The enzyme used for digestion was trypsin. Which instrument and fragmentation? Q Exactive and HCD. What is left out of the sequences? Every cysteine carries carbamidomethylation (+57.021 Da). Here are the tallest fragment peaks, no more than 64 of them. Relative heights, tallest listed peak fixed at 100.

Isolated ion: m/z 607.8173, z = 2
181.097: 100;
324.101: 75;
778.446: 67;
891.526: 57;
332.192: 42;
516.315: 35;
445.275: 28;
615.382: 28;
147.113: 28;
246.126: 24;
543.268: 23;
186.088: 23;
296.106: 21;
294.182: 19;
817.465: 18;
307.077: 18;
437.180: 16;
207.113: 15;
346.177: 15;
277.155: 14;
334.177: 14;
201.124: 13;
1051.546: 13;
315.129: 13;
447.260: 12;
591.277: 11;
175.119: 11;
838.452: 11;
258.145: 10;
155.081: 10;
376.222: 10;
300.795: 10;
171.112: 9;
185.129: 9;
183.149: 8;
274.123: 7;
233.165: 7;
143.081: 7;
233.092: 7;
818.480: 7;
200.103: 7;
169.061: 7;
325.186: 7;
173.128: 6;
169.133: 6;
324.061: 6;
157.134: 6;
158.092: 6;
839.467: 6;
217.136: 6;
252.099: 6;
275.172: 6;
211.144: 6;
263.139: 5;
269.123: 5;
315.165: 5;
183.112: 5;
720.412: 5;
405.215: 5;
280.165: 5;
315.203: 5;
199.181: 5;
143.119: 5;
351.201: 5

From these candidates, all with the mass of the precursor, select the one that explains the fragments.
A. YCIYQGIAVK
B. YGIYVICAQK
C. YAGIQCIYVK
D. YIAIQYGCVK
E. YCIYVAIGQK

E: YCIYVAIGQK.

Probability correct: 99%
Fragment matches:
b2: 324.101
y7: 778.446
y8: 891.526
y3: 332.192
y5: 516.315
y4: 445.275
y6: 615.382
y1: 147.113
int CI-CO: 246.126
int GQ: 186.088
a2: 296.106
b3: 437.180
int IY: 277.155
int YVA: 334.177
y9: 1051.546
int IYVA: 447.260
y2-NH3: 258.145
int IYV: 376.222
int VA: 171.112
int AI: 185.129
int CI: 274.123
int AI-CO: 157.134
int GQ-CO: 158.092
y2: 275.172
int YV: 263.139
y3-NH3: 315.165
int VA-CO: 143.119